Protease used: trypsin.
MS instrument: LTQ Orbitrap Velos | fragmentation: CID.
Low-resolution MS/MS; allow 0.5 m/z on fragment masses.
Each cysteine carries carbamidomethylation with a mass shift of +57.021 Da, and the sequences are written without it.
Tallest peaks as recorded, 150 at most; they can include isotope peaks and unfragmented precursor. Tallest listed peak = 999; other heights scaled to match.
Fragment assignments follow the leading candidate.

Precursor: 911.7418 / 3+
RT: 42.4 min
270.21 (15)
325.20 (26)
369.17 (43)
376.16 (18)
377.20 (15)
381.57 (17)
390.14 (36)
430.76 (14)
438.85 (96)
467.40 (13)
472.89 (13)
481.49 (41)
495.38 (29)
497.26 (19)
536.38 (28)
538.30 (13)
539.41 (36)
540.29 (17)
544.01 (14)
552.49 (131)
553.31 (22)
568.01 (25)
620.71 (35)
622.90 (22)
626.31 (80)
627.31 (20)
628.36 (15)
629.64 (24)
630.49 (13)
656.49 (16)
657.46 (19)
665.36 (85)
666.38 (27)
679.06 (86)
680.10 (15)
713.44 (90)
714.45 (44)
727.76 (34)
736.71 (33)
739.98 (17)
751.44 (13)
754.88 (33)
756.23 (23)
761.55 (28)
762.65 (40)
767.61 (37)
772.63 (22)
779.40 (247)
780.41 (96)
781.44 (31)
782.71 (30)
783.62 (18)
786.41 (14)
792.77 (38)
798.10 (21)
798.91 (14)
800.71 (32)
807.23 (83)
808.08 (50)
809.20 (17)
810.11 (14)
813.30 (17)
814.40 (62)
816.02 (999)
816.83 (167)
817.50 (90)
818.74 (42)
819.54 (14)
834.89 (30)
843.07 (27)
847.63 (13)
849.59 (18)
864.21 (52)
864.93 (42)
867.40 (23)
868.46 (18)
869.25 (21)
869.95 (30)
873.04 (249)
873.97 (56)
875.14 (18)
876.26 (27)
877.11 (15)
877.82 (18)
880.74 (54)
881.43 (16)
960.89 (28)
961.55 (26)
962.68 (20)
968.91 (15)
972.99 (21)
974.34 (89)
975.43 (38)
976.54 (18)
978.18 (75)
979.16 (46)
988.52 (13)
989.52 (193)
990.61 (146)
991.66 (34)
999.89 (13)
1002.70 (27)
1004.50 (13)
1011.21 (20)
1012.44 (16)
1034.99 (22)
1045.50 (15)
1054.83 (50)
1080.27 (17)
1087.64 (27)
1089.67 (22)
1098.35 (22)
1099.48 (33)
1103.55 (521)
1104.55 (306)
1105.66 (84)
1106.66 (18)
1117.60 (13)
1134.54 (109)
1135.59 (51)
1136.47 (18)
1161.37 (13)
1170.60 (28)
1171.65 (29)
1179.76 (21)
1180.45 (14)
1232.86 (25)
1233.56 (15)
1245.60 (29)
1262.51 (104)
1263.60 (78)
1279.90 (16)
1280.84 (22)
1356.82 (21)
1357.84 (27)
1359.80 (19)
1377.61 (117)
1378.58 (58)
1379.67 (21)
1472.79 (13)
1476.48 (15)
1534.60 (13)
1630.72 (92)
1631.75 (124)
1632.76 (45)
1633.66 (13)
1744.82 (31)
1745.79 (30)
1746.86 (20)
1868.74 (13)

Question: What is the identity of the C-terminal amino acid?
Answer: R = arginine.

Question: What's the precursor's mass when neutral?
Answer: Applying (m/z − 1.00728) × 3 yields 2732.204 Da.

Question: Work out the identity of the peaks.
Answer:
  539.41 y4
  626.31 y5 +S
  713.44 y6 +S
  814.40 y7 +T
  974.34 y8 +C
  1134.54 y9 +C
  1262.51 y10 +Q
  1377.61 y11 +D
  1630.72 y14 +PGV
  816.02 y14++
  1744.82 y15 +N
  873.04 y15++
  978.18 y17++ +PI
  1034.99 y18++ +N
  1099.48 y19++ +E
  536.38 b4
  665.36 b5 +E
  779.40 b6 +N
  438.85 b7++ +P
  989.52 b8 +I
  495.38 b8++
  1103.55 b9 +N
  552.49 b9++
  1356.82 b12 +PGV
  679.06 b12++
  1011.21 b17++
  1179.76 b20++ +SSY
  961.55 a8
  807.23 y14-H2O++ or y14-NH3++
  627.31 y5 13C
  666.38 b5 13C
  714.45 y6 13C
  780.41 b6 13C
  975.43 y8 13C
  990.61 b8 13C
  1104.55 b9 13C
  1135.59 y9 13C
  1263.60 y10 13C
  1378.58 y11 13C
  1745.79 y15 13C

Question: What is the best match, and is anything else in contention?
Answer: IRHEENPINPGVDQCCTSSYSNR 0.99

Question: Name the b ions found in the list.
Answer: b4, b5, b6, b7, b8, b9, b12, b17 and b20.

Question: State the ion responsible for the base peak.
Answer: m/z 816.02 represents y14++, namely the last 14 residues (PGVDQCCTSSYSNR), charge 2+.